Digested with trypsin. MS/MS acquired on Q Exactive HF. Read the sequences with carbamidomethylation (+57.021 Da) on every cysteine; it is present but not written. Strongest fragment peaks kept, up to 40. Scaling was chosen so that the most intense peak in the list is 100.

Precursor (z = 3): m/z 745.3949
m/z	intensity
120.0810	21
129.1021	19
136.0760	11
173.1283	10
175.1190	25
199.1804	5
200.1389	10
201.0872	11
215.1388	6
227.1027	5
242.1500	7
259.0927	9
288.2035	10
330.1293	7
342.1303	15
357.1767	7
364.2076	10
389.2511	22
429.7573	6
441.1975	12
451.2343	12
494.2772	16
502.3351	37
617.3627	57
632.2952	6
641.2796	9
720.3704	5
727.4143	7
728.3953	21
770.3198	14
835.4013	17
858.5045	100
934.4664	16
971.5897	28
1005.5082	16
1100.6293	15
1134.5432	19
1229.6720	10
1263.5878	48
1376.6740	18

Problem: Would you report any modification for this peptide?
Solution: Modifications to report: none.

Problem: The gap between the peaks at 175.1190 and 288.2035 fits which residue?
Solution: The interval measures 113.0845 and matches leucine or isoleucine (L/I), residue mass 113.0841.

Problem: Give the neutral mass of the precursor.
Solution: The calculation (m/z − 1.00728) × 3 returns 2233.163 Da.

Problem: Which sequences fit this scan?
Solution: AKFFPEDVAEEIIQDITLR
Match probability: 99%

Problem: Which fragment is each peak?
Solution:
120.0810 → Imm-F
175.1190 → y1
200.1389 → b2
201.0872 → AE internal
215.1388 → IT internal
227.1027 → PE internal
242.1500 → IQ internal
259.0927 → EE internal
288.2035 → y2
330.1293 → AEE internal
342.1303 → PED internal
357.1767 → IQD internal
364.2076 → y6-H2O++
389.2511 → y3
429.7573 → y7++
441.1975 → PEDV internal
494.2772 → b4
502.3351 → y4
617.3627 → y5
632.2952 → b11++
641.2796 → PEDVAE internal
720.3704 → b6
727.4143 → y6-H2O
728.3953 → y6-NH3
835.4013 → b7
858.5045 → y7
934.4664 → b8
971.5897 → y8
1005.5082 → b9
1100.6293 → y9
1134.5432 → b10
1229.6720 → y10
1263.5878 → b11
1376.6740 → b12